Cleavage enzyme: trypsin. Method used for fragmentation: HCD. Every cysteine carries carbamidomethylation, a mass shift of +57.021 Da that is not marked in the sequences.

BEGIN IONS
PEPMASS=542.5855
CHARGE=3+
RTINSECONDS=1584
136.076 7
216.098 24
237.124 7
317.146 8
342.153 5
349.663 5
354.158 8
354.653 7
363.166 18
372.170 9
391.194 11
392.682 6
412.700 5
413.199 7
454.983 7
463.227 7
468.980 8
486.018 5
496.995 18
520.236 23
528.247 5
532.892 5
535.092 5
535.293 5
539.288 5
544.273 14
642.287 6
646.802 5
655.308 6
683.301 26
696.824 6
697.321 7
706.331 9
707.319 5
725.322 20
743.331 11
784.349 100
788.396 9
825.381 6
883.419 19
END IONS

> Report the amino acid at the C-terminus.
R, that is, arginine.

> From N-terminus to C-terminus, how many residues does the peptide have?
14 residues.

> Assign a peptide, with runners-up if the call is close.
1. SQTPNNTVTYESER	99%

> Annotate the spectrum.
136.076 = immonium Y, 216.098 = b2, 317.146 = b3, 342.153 = y5++, 391.194 = y3, 392.682 = y6++, 520.236 = y4, 528.247 = b5, 642.287 = b6, 655.308 = y11++, 683.301 = y5, 696.824 = y12-H2O++, 697.321 = y12-NH3++, 725.322 = b7-H2O, 743.331 = b7, 784.349 = y6, 825.381 = b8-NH3, 883.419 = y7

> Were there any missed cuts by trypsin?
Missed cleavages: none.

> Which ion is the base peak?
Ion: y6. m/z: 784.349. Corresponds to the last 6 residues (TYESER), charge 1+.

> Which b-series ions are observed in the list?
b2, b3, b5, b6 and b7.

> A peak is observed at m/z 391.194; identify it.
Peak at m/z 391.194, assigned y3: the last 3 residues (SER), charge 1+.